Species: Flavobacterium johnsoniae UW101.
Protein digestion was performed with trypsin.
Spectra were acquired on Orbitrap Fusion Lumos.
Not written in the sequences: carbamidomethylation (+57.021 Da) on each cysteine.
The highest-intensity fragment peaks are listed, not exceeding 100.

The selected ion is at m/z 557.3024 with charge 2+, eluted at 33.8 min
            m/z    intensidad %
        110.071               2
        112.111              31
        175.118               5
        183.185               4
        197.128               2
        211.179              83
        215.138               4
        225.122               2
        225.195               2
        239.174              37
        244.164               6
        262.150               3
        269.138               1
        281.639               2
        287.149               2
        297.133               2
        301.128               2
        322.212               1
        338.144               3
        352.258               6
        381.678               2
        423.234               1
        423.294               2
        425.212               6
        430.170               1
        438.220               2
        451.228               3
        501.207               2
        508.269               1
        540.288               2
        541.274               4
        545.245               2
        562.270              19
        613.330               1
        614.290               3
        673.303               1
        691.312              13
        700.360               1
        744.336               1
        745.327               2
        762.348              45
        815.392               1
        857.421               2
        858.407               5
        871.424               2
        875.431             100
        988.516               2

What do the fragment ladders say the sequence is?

The neutral mass calculated from the precursor m/z 557.3024 and charge 2+ is 1112.590 Da.

y series read C-terminus first; origin at water plus a proton (19.018):
y1 175.118: +156.100 = R
y2 262.150: +87.032 = S
y3 425.212: +163.062 = Y
y4 562.270: +137.058 = H
y5 691.312: +129.042 = E
y6 762.348: +71.036 = A
y7 875.431: +113.083 = L/I
y8 988.516: +113.085 = L/I
From: last y ion; to: whole peptide (MH+); difference: 125.08 = V with the terminal +26.02

b ladder as read from the N-terminus, with a proton (1.007) as the base:
b ion 239.174: +238.167 = a gap that this step does not resolve
b ion 352.258: +113.084 = L/I
b ion 423.294: +71.036 = A

(+26.02)-VIIAEHYSR is the matched peptide, and its calculated mass is 1112.598 Da. The steps do not tell L from I, so the letters chosen there are not shown by the ladders.

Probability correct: 85%
Explained peaks: 175.118 (y1), 262.150 (y2), 425.212 (y3), 562.270 (y4), 281.639 (y4++), 691.312 (y5), 762.348 (y6), 381.678 (y6++), 875.431 (y7), 438.220 (y7++), 988.516 (y8), 239.174 (b2), 352.258 (b3), 423.294 (b4), 545.245 (y4-NH3), 673.303 (y5-H2O), 744.336 (y6-H2O), 745.327 (y6-NH3), 857.421 (y7-H2O), 858.407 (y7-NH3), 211.179 (a2), 301.128 (internal-HY), 338.144 (internal-AEH), 430.170 (internal-EHY), 451.228 (internal-IAEH), 501.207 (internal-AEHY), 110.071 (imm(H))